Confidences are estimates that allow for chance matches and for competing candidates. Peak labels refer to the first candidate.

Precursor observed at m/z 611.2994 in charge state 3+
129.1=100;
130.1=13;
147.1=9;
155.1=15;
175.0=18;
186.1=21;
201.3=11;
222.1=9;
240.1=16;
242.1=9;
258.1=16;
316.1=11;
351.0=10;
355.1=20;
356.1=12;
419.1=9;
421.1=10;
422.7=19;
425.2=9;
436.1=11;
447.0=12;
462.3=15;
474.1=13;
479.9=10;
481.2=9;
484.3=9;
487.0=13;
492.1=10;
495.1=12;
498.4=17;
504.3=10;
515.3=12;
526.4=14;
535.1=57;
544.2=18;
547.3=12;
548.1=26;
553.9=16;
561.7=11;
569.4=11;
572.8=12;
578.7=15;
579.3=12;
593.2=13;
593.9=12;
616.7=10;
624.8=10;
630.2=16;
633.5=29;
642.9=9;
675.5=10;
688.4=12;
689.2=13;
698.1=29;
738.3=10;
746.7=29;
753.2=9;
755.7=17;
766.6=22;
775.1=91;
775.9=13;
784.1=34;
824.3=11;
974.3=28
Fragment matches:
* 775.1 = y_15-H3PO4++
* 535.1 = y_10++
* 633.5 = y_12-H3PO4++
* 186.1 = b_2
* 175.0 = y_1
* 630.2 = y_6
* 578.7 = parent-H3PO4+++
* 495.1 = b_9++
Leading candidate: GKGPEQS[Phospho]PQGRPVGTTR, probable
Mods: phosphorylation on S7
Elemental formula: C72H123N26O28P
Theoretical neutral mass: 1830.8738 Da
Protein: Fibronectin type III domain-containing protein 4 (Fndc4, Q3TR08)
Residues: 203-219
Protein's organism: Mus musculus
Order taken from the database: G1-K2, G3-S7, P8-Q9, G10-R11, P12-T16

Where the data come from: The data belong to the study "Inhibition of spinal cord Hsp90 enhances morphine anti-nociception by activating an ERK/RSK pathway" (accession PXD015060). The biological material was derived from Mus musculus. Conditions of this sample: material: spinal cord lysate; extract: SDS-PAGE gel slice, in-gel trypsin digest. The mass spectrometer was Orbitrap Fusion Lumos. Fragment m/z values are accurate only to about 0.5.